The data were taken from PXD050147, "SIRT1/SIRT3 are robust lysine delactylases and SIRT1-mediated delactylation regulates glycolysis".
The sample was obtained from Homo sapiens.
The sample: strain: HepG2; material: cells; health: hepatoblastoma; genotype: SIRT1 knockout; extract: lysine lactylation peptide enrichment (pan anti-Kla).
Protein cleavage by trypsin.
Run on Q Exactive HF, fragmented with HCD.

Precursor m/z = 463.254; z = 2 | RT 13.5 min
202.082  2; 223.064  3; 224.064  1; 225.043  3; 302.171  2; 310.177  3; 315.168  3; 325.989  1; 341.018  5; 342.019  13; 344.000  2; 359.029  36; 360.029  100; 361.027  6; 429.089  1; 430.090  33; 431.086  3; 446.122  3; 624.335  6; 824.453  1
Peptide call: TK[+72.0211]SNLYK
Match confidence: 40%
Other candidates: other 60%
Observed mass: 924.493 Da
Fragment annotation:
ion	m/z
y2	310.177
y5	624.335
y6	824.453
b2	302.171